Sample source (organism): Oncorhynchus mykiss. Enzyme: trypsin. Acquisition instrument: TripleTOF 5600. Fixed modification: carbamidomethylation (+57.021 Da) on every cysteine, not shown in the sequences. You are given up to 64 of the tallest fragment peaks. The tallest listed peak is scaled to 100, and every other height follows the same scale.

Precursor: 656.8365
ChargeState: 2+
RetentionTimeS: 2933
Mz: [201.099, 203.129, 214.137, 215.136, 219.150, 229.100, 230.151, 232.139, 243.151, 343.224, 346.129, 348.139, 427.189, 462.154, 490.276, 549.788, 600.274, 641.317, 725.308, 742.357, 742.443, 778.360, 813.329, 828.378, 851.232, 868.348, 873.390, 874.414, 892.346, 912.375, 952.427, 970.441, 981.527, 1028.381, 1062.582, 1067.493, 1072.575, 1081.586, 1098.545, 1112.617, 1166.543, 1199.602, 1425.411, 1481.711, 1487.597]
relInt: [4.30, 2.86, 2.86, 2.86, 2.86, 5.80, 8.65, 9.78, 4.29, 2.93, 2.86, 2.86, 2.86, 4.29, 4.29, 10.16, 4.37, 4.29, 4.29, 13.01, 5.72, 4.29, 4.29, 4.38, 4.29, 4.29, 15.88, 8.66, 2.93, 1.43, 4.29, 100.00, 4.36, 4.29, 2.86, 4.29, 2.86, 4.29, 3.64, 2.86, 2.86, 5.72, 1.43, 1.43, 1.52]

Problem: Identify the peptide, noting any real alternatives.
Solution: ITKPMTFFDGR
Match probability: 99%

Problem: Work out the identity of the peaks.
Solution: 232.139 [y2], 641.317 [y5], 742.357 [y6], 873.390 [y7], 970.441 [y8], 1098.545 [y9], 1199.602 [y10], 215.136 [b2], 952.427 [y8-H2O], 229.100 [PM internal], 230.151 [TK internal]

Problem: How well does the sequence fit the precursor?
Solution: The m/z should be 656.8395 in theory, so the error is -4.6 ppm.

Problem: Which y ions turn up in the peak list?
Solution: y2, y5, y6, y7, y8, y9 and y10.